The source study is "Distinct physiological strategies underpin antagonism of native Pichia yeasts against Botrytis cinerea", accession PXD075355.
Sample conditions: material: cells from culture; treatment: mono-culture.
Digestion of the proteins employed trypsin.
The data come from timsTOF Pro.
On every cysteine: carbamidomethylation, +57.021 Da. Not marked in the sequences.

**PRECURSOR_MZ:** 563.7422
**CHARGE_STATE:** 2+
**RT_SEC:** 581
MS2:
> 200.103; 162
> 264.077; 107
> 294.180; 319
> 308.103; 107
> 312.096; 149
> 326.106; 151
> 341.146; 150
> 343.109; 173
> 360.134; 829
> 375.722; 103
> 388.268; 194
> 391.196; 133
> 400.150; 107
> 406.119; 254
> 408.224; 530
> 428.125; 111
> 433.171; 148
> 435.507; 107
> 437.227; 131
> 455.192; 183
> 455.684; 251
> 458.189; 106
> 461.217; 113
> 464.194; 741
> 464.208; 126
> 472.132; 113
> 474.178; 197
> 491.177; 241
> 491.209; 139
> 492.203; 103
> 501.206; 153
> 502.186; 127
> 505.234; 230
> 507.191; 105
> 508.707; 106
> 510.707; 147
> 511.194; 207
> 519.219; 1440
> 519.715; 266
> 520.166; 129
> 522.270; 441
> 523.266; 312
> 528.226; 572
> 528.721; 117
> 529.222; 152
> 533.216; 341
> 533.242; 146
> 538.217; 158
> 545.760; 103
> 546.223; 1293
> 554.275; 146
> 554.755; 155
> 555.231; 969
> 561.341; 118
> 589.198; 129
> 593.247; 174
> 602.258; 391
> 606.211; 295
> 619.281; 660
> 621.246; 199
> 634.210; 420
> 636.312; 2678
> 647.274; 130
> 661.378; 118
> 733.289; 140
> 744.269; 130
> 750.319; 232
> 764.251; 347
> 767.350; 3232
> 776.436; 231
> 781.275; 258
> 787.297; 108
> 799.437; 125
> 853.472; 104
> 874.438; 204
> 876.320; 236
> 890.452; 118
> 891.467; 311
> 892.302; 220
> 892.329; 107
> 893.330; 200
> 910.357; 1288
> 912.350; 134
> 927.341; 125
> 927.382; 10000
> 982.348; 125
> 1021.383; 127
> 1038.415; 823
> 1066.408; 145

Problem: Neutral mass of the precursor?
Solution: 1125.470 Da, from (m/z − 1.00728) × 2.

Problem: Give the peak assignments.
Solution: 200.103 b2; 294.180 y2; 343.109 b3-NH3; 360.134 b3; 391.196 y3-NH3; 406.119 int(CMN); 408.224 y3; 455.684 y7-NH3²⁺; 464.194 y7²⁺; 474.178 int(MNNN); 491.177 b4; 505.234 y4-NH3; 519.715 y8-NH3²⁺; 520.166 int(CMNN); 522.270 y4; 528.226 y8²⁺; 555.231 precursor-NH3²⁺; 619.281 y5-NH3; 636.312 y5; 750.319 y6-NH3; 767.350 y6; 910.357 y7-NH3; 927.382 y7; 1038.415 y8-NH3

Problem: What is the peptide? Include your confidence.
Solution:
  AQCMNNNFK [99%]

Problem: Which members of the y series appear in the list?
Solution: y2, y3, y4, y5, y6, y7 and y8.

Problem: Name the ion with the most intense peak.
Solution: The peak at m/z 927.382 is the ion y7, which here means the last 7 residues (CMNNNFK), charge 1+.

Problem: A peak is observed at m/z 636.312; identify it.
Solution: The peak at m/z 636.312 is y5: the last 5 residues (NNNFK), charge 1+.